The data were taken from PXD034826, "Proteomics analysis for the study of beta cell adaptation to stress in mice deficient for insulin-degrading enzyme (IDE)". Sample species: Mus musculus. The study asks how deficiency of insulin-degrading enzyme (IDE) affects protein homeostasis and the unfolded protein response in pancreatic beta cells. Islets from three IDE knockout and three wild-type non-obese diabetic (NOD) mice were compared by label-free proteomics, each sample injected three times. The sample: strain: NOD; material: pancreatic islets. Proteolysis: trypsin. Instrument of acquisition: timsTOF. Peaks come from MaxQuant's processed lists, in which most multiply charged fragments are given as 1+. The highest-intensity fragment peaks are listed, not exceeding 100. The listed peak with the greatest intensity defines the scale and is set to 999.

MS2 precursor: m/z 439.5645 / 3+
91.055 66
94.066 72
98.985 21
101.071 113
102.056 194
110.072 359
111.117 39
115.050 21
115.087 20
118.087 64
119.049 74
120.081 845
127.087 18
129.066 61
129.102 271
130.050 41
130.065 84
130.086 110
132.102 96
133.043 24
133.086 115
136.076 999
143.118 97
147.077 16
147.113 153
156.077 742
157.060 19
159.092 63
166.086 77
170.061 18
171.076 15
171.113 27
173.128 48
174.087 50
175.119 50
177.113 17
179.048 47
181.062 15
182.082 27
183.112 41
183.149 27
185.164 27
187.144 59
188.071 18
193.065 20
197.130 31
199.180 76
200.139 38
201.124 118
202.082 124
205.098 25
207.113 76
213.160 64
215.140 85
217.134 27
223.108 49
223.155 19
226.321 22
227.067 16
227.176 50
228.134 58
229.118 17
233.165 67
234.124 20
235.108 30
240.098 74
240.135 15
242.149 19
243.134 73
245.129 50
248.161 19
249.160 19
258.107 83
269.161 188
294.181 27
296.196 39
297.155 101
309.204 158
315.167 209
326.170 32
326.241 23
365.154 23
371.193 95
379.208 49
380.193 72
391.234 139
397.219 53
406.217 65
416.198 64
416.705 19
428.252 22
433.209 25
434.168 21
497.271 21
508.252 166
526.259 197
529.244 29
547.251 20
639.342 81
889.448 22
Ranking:
1. NSLISYLEQIH (almost certain)
Mods: none
Chemical formula: C59H93N15O19
Bond coverage: 8 of 10
Source protein: Carboxypeptidase E (Cpe, Q00493)
Taxon: Mus musculus
Measured neutral mass: 1315.672 Da
Matched peaks:
m/z 101.071: immonium Q
m/z 102.056: immonium E
m/z 110.072: immonium H
m/z 136.076: immonium Y
m/z 156.077: y1
m/z 174.087: a2
m/z 202.082: b2
m/z 269.161: y2
m/z 297.155: b3-H2O
m/z 315.167: b3
m/z 371.193: int. LEQ
m/z 379.208: y3-H2O
m/z 380.193: y3-NH3
m/z 397.219: y3
m/z 428.252: b4
m/z 497.271: b5-H2O
m/z 508.252: y4-H2O
m/z 526.259: y4
m/z 639.342: y5
m/z 889.448: y7